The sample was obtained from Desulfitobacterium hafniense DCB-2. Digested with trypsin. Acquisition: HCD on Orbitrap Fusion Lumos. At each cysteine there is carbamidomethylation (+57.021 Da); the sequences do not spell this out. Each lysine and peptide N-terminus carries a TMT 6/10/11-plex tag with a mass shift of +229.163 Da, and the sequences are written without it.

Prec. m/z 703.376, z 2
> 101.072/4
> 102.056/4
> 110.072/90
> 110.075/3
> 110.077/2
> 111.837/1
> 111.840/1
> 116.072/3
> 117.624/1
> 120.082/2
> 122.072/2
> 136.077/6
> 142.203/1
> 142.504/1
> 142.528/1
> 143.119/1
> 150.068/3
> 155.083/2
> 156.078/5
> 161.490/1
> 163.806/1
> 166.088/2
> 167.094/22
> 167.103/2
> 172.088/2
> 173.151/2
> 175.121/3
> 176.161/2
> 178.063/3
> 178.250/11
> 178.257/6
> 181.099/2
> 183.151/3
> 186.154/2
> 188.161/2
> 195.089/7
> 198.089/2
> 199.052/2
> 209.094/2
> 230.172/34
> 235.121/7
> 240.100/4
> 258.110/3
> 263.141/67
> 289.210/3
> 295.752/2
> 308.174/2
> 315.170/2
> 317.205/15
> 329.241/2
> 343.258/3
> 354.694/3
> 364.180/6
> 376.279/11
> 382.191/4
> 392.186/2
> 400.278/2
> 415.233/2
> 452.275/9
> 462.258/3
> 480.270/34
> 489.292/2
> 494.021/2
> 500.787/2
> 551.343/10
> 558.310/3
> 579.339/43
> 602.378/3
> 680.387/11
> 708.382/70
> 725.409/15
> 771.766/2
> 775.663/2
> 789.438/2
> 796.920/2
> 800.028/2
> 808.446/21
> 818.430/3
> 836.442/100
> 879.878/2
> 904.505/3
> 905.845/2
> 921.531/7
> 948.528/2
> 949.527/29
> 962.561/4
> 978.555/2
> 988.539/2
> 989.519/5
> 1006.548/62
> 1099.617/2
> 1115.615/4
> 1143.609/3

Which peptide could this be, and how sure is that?
SYVEQIGHPF
Posterior probability: 0.99

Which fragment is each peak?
[(101.072, "Imm-Q"), (102.056, "Imm-E"), (110.072, "Imm-H"), (120.082, "Imm-F"), (136.077, "Imm-Y"), (166.088, "y1"), (167.094, "int(GH-CO)"), (195.089, "int(GH)"), (230.172, "whole tag"), (235.121, "int(HP)"), (240.100, "int(EQ-H2O)"), (258.110, "int(EQ)"), (263.141, "y2"), (289.210, "a1"), (308.174, "int(IGH)"), (317.205, "b1"), (382.191, "y3-H2O"), (392.186, "int(YVE)"), (452.275, "a2"), (462.258, "b2-H2O"), (480.270, "b2"), (551.343, "a3"), (579.339, "b3"), (680.387, "a4"), (708.382, "b4"), (808.446, "a5"), (818.430, "b5-H2O"), (836.442, "b5"), (921.531, "a6"), (949.527, "b6"), (978.555, "a7"), (988.539, "b7-H2O"), (989.519, "b7-NH3"), (1006.548, "b7"), (1115.615, "a8"), (1143.609, "b8")]